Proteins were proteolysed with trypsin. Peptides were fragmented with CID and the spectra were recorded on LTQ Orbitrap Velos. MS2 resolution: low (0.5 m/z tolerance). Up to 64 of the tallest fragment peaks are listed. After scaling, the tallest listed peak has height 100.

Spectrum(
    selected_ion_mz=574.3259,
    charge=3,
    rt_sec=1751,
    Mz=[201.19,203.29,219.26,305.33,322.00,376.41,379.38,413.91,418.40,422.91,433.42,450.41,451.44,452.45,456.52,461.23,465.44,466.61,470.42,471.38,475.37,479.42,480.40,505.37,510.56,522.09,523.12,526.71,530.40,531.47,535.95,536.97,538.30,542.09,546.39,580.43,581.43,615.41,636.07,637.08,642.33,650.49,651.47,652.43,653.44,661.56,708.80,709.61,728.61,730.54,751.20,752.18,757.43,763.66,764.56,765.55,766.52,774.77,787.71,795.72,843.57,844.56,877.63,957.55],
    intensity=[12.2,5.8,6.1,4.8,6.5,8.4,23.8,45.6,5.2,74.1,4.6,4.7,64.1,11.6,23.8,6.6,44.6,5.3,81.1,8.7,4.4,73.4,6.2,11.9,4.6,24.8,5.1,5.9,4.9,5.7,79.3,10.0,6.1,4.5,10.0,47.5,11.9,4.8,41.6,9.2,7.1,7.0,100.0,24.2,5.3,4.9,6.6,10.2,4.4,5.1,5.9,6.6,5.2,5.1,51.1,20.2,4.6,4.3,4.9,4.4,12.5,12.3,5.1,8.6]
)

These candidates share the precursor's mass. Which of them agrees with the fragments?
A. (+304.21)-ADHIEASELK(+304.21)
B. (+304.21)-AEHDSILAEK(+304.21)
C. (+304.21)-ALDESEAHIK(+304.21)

Choice B, (+304.21)-AEHDSILAEK(+304.21). Series b and y, matched ions: 5 for A, 17 for B and 3 for C.

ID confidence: near certain, 99%
Ions assigned: 376.41 -> b1; 379.38 -> b4(2+); 413.91 -> b5-H2O(2+); 422.91 -> b5(2+); 433.42 -> y1-H2O; 451.44 -> y1; 452.45 -> y1+i; 470.42 -> b6-H2O(2+); 479.42 -> b6(2+); 505.37 -> b2; 535.95 -> b7(2+); 580.43 -> y2; 581.43 -> y2+i; 636.07 -> b9(2+); 642.33 -> b3; 651.47 -> y3; 652.43 -> y3+i; 757.43 -> b4; 764.56 -> y4; 765.55 -> y4+i; 877.63 -> y5; 957.55 -> b6